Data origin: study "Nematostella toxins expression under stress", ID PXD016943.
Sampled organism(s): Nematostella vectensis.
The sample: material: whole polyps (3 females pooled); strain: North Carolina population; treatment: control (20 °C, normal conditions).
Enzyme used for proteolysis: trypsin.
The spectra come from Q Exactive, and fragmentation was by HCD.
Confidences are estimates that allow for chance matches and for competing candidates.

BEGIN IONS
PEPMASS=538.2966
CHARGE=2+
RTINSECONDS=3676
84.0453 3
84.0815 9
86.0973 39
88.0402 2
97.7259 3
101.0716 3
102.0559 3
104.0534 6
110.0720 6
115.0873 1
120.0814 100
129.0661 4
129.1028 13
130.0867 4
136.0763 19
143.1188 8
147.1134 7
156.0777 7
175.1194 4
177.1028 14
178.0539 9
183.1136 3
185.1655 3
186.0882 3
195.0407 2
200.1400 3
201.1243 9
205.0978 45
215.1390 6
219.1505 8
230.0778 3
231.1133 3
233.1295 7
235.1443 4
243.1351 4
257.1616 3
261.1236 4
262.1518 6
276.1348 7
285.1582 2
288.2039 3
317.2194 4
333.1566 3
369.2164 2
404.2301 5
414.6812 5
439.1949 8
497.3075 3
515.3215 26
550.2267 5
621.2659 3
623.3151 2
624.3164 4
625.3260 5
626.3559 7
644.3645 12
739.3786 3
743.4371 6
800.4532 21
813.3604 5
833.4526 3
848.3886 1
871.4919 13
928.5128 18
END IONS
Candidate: FGAGVEPTGLK
Assignment confidence: almost certain
Not ruled out: -
Chemical formula: C49H78N12O15
Precursor error: +7.1 ppm
Explained intensity: 67%
Organism: Nematostella vectensis
Measured neutral mass: 1074.579 Da
Peptide ends: one end was not made by the enzyme
Order not shown by the fragments: P7-T8, G9-L10
Interpreted peaks: 84.0453 = Imm-E-H2O; 84.0815 = Imm-K-NH3; 86.0973 = Imm-L/I; 101.0716 = internal-GA-CO; 102.0559 = Imm-E; 120.0814 = Imm-F; 129.0661 = internal-GA; 129.1028 = y1-H2O; 130.0867 = y1-NH3; 147.1134 = y1; 177.1028 = a2; 186.0882 = internal-GAG; 205.0978 = b2; 276.1348 = b3; 285.1582 = internal-GAGV; 317.2194 = y3; 333.1566 = b4; 369.2164 = internal-PTGL; 497.3075 = y5-H2O; 515.3215 = y5; 626.3559 = y6-H2O; 644.3645 = y6; 743.4371 = y7; 800.4532 = y8; 871.4919 = y9; 928.5128 = y10